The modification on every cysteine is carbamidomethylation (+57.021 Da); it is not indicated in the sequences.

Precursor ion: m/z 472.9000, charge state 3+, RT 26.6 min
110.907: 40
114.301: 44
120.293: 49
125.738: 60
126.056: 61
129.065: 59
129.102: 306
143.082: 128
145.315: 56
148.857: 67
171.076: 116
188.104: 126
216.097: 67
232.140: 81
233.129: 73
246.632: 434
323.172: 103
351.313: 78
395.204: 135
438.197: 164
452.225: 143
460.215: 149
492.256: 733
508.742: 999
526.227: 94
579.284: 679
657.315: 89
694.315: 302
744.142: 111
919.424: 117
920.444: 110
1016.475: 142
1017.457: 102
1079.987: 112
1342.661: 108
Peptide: NTGKPPQDSPYGR
Estimated confidence: secure
Modifications: none
Monoisotopic mass: 1415.6793 Da
Precursor error: -0.8 ppm
Bond coverage: 8 of 12
Species: Homo sapiens
Stretches of unproven order: N1-T2, G3-K4, P6-Q7, G12-R13
Marked peaks: 188.104 is a2; 216.097 is b2; 232.140 is y2; 246.632 is y4++; 323.172 is int. PPQ; 395.204 is y3; 438.197 is int. PPQD; 460.215 is y8++; 492.256 is y4; 508.742 is y9++; 579.284 is y5; 694.315 is y6; 919.424 is y8; 1016.475 is y9

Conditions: Derived from Homo sapiens. Fragmentation by HCD.